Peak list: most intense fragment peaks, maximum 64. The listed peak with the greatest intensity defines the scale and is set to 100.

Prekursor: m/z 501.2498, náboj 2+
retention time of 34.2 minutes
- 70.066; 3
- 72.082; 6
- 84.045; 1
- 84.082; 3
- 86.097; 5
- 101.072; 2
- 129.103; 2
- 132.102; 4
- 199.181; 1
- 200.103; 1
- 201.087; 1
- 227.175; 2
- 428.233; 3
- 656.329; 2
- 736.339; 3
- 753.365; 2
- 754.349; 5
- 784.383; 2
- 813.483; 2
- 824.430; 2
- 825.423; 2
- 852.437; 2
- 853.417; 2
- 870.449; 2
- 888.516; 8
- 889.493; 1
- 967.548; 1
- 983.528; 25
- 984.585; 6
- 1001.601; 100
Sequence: KPAMPMQQA - 0.90
Molecular formula: C42H72N12O12S2
Precursor mass error: +1.6 ppm
Intensity explained: 9%
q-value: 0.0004
From protein: Protein transport protein Sec23B (SEC23B, Q15437)
Protein's organism: Homo sapiens
Neutral mass: 1000.485 Da
Order taken from the database: K1-M4, P5-M6, Q8-A9
Fragment annotation: 70.066: Imm-P | 84.045: Imm-Q-NH3 | 84.082: Imm-K-NH3 | 101.072: Imm-Q | 200.103: y2-H2O+ | 201.087: y2-NH3+ | 428.233: b4+ | 656.329: b6+ | 784.383: b7+

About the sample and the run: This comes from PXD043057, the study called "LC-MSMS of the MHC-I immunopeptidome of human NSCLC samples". The sample is from Homo sapiens. Sample details: material: lung tumor tissue; clinical group: non-small cell lung carcinoma; extract: MHC class I immunoprecipitation (W6/32), eluted peptides. Digestion enzyme: none used. Instrument used: orbitrap.